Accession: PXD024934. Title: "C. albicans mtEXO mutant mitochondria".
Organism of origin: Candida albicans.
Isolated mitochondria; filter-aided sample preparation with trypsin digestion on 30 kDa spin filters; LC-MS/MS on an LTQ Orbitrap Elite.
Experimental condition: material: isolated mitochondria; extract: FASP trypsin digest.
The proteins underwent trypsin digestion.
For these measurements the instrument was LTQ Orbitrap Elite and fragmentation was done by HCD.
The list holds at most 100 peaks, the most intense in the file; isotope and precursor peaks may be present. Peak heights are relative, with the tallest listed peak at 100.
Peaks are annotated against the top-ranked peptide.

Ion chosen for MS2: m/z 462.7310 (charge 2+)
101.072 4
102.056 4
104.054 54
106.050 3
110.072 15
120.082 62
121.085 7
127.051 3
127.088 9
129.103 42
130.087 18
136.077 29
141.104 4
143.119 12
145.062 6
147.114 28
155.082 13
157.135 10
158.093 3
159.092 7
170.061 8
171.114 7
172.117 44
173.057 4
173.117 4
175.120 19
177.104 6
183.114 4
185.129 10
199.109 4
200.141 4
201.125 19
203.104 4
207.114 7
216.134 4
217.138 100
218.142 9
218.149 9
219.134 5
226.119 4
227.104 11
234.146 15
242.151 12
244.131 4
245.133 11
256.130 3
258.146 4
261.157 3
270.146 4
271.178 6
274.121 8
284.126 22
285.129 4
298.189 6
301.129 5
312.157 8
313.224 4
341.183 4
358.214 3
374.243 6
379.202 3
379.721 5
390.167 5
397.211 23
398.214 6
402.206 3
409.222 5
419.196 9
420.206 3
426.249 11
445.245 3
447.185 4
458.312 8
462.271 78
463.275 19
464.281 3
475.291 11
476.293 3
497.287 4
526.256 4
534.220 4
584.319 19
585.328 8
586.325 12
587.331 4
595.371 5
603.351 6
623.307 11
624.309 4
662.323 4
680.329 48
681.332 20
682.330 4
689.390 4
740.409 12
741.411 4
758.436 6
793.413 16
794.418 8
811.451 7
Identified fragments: y1 (147.11) | y2 (234.15) | y3 (397.21) | y4 (526.26) | y5 (623.31) | y5++ (312.16) | y6 (680.33) | y7 (793.41) | b2 (245.13) | y1-H2O (129.10) | y1-NH3 (130.09) | y2-H2O (216.13) | y3-H2O (379.20) | y6-H2O (662.32) | a2 (217.14) | int. GPE (284.13) | int. PEY (390.17) | imm(E) (102.06) | imm(M) (104.05) | imm(Y) (136.08) | a2 isotope (218.14) | int. GPE isotope (285.13) | y3 isotope (398.21) | y5 isotope (624.31) | y6 isotope (681.33) | y6 2nd isotope (682.33) | y7 isotope (794.42)
Call: MLGPEYSK
Match confidence: confident
Modified residues: none | Precursor mass error: +5.6 ppm | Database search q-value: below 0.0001 | Stretches of unproven order: none